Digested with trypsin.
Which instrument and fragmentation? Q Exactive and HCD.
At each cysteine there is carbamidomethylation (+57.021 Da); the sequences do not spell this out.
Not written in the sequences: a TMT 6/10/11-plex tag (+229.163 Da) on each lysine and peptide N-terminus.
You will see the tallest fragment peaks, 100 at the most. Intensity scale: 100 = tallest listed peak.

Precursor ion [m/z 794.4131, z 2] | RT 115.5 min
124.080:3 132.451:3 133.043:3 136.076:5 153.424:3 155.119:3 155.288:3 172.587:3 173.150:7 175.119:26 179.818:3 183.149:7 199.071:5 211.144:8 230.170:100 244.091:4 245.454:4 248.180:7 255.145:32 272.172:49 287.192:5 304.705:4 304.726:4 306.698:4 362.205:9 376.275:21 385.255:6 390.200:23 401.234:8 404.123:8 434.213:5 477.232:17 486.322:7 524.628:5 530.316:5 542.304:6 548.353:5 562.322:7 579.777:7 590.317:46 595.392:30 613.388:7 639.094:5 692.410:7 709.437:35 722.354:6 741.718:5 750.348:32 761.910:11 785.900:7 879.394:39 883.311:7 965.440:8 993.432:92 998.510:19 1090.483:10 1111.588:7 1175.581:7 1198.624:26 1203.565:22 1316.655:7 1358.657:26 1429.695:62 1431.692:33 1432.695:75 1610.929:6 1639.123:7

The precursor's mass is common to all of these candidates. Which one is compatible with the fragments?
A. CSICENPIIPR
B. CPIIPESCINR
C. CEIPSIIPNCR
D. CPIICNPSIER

Best fit: A
Matched b and y ions stand at 17 for A, 3 for B, 3 for C and 3 for D.

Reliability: firm
What each peak is:
175.119  y1
272.172  y2
385.255  y3
595.392  y5
709.437  y6
998.510  y8
1111.588  y9
1198.624  y10
390.200  b1
477.232  b2
590.317  b3
750.348  b4
879.394  b5
993.432  b6
1090.483  b7
1203.565  b8
1316.655  b9
255.145  y2-NH3
692.410  y6-NH3
362.205  a1
562.322  a3
722.354  a4
965.440  a6
1175.581  a8
785.900  prec-NH3^2+
183.149  internal PI-CO
211.144  internal PI
244.091  internal EN
404.123  internal CEN
133.043  imm. C(cam)
230.170  intact tag